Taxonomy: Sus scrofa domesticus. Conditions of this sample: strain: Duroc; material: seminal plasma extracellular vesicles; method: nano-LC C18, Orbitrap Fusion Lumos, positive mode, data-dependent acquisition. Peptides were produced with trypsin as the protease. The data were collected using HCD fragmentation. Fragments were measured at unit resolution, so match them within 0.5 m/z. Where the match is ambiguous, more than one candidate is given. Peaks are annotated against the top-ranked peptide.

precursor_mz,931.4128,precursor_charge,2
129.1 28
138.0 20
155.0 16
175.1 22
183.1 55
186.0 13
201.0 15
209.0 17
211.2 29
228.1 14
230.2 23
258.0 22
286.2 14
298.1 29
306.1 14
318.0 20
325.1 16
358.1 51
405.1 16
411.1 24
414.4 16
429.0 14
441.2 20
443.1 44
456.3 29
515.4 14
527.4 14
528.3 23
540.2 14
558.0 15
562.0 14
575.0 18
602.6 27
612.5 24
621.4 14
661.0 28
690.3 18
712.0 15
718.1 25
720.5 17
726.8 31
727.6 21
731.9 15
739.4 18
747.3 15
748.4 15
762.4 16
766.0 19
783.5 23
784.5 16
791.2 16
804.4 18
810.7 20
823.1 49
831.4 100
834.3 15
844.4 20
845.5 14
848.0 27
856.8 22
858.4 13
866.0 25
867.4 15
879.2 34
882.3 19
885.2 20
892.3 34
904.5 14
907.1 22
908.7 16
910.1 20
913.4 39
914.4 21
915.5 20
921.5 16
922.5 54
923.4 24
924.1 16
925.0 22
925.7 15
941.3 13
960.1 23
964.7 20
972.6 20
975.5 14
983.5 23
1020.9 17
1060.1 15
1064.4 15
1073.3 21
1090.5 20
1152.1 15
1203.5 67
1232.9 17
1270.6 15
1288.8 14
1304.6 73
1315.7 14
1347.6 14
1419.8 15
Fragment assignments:
831.4	y13++
1304.6	y10
1203.5	y9
183.1	b2-H2O
922.5	prec-H2O++
823.1	y6
443.1	y3
879.2	b8
298.1	b3
411.1	b4
983.5	y7
201.0	b2
306.1	y2
540.2	b5-H2O
Likeliest peptide: AEPLFTGYC[+57.0215]NHEHRM - 0.99
Modified residues: carbamidomethylation on C9
Mass error: +4.0 ppm
Intensity explained: 26%
Precursor neutral mass: 1860.811 Da
Residues whose order the peaks leave open: A1-E2, G7-Y8, N10-E12, R14-M15